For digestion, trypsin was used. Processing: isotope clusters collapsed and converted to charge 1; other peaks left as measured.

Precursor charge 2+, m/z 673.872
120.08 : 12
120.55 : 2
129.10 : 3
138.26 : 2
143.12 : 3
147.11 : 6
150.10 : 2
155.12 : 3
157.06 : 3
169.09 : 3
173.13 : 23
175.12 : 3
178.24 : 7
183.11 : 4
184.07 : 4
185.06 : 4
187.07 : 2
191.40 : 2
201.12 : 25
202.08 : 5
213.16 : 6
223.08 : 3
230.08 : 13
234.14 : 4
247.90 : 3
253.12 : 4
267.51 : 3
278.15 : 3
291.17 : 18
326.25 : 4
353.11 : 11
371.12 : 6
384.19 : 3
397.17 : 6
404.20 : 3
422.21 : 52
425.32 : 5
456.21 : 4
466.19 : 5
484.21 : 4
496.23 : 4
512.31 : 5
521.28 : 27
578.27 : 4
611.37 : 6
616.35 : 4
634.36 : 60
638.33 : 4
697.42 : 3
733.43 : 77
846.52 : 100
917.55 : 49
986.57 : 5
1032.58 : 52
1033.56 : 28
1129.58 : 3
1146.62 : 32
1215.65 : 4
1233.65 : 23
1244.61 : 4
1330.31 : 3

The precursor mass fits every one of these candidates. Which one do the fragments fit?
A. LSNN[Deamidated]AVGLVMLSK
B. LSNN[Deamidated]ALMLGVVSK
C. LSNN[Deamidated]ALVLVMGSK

Answer: C
Per candidate, the matched b and y ions number 8 for A, 9 for B and 13 for C.

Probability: 95%
Peak annotations:
  147.11 y1 +K
  234.14 y2 +S
  291.17 y3 +G
  422.21 y4 +M
  521.28 y5 +V
  634.36 y6 +L
  733.43 y7 +V
  846.52 y8 +L
  917.55 y9 +A
  1032.58 y10 +N[Deamidated]
  1146.62 y11 +N
  1233.65 y12 +S
  201.12 b2 +LS
  129.10 y1-H2O
  404.20 y4-H2O
  616.35 y6-H2O
  1129.58 y11-NH3
  1215.65 y12-H2O
  183.11 b2-H2O
  484.21 b5-NH3
  173.13 a2
  184.07 internal SN-H2O
  187.07 internal N[Deamidated]A
  202.08 internal SN
  213.16 internal LV
  230.08 internal NN[Deamidated]
  326.25 internal LVL
  425.32 internal LVLV